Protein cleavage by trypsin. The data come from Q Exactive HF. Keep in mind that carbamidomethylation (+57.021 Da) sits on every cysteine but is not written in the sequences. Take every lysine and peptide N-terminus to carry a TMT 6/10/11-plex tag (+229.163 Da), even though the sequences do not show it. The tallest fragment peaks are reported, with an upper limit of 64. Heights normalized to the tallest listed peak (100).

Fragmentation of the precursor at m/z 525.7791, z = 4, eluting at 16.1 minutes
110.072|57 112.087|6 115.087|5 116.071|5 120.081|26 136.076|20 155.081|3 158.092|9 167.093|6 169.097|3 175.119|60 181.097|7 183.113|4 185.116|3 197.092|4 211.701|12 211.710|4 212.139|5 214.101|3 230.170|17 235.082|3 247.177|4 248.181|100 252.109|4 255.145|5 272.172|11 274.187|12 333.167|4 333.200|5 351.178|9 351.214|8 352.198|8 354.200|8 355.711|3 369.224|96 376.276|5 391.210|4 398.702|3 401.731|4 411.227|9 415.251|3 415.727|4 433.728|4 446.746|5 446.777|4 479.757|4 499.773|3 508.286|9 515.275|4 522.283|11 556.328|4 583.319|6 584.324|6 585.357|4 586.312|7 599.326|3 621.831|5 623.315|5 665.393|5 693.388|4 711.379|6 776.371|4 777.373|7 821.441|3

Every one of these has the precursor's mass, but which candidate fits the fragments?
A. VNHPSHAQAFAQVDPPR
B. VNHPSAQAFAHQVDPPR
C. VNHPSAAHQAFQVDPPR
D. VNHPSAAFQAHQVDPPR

The answer is C.

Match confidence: high, 99%
Ion assignments:
immonium H: 110.072
immonium R-NH3: 112.087
immonium F: 120.081
y1-NH3: 158.092
y1: 175.119
y3++: 185.116
intact tag: 230.170
int NH: 252.109
y2-NH3: 255.145
y2: 272.172
y3-H2O: 351.214
y3-NH3: 352.198
y3: 369.224
b9+++: 391.210
b8++: 522.283
y5: 583.319
b9++: 586.312
b10++: 621.831
y6: 711.379